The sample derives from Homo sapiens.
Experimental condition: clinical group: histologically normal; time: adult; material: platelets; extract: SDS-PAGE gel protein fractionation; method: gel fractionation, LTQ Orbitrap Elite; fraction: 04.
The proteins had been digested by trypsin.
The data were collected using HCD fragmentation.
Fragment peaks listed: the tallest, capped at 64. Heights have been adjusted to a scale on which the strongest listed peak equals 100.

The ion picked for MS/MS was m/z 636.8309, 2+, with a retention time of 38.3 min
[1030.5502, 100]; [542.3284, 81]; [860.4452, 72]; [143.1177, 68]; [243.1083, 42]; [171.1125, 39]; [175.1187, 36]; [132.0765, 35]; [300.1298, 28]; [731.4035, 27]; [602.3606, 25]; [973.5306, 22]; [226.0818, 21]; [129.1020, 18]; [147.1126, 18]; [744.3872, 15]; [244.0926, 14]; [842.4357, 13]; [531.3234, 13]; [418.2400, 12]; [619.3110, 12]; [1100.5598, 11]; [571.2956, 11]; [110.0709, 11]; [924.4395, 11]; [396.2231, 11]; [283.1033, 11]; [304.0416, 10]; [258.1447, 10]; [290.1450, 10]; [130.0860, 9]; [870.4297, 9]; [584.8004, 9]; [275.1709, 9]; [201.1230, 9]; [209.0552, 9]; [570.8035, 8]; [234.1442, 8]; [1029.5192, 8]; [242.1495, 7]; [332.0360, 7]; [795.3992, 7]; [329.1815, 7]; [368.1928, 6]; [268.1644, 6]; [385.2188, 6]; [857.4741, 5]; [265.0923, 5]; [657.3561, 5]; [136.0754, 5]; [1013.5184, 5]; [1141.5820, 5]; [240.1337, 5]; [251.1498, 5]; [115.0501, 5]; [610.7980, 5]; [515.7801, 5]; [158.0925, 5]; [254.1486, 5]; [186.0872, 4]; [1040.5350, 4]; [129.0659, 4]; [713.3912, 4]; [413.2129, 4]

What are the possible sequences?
{"NQGIEEALKN[Deamidated]R": "99%"}

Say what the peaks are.
int(GI-28) at 143.1177, y1-17 at 158.0925, int(GI) at 171.1125, y1 at 175.1187, int(QG) at 186.0872, b2-17 at 226.0818, b2 at 243.1083, b3-17 at 283.1033, y2 at 290.1450, b3 at 300.1298, a4 at 385.2188, b4 at 413.2129, y3 at 418.2400, y9^2 at 515.7801, y4 at 531.3234, y10-18^2 at 570.8035, y10-17^2 at 571.2956, y5 at 602.3606, y6-18 at 713.3912, y6 at 731.4035, y7-18 at 842.4357, y7 at 860.4452, y8 at 973.5306, y9-17 at 1013.5184, y9 at 1030.5502, y10-17 at 1141.5820

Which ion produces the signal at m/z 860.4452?
The peak at m/z 860.4452 comes from y7, that is, the last 7 residues (EEALKNR), charge 1+.

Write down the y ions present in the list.
y1, y2, y3, y4, y5, y6, y7, y8 and y9.

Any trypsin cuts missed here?
The peptide has 1, after K9.

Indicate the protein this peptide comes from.
Vinculin (VCL, P18206), residues 220 to 230.